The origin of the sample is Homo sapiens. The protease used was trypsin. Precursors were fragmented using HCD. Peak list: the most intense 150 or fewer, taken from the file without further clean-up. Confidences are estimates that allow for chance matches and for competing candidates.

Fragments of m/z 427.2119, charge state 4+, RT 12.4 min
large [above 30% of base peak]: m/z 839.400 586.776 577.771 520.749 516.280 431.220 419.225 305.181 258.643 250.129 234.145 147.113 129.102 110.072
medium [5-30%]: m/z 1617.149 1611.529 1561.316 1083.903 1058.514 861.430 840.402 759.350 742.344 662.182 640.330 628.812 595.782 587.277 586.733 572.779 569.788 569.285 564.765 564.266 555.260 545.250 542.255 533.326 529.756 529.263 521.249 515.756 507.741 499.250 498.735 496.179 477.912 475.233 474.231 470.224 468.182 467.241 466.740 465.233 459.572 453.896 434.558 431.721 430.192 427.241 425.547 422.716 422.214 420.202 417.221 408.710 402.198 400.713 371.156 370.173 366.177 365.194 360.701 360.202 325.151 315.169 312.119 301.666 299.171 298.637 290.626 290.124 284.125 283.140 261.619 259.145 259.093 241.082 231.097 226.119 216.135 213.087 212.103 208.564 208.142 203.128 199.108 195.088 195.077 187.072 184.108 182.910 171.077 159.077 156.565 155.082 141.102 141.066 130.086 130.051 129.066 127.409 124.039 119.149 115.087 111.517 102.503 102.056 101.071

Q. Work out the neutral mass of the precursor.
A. 1704.818 Da, i.e. (m/z − 1.00728) × 4.

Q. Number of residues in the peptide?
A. 16 residues long.

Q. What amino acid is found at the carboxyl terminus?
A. K, that is, lysine.

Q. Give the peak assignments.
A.
- 147.113: y1
- 234.145: y2
- 305.181: y3
- 419.225: y4
- 516.280: y5
- 258.643: y5++
- 465.233: y9++
- 640.330: y12++
- 459.572: y13+++
- 259.093: b2
- 595.782: b11++
- 129.102: y1-H2O
- 130.086: y1-NH3
- 216.135: y2-H2O
- 402.198: y4-NH3
- 499.250: y5-NH3
- 250.129: y5-NH3++
- 241.082: b2-H2O
- 312.119: b3-H2O
- 759.350: b7-H2O
- 529.756: b10-H2O++
- 586.776: b11-H2O++
- 102.056: a1
- 231.097: a2
- 226.119: APG internal
- 283.140: PNA internal
- 370.173: PNAS internal
- 110.072: H immonium
- 259.145: y5++ M+1
- 587.277: b11-H2O++ M+1

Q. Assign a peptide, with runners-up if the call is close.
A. EEAPGHRPTTNPNASK - 99%

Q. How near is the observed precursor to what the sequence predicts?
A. Theoretical m/z = 427.2118, thus error = +0.3 ppm.

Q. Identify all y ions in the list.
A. y1, y2, y3, y4, y5, y9, y12 and y13.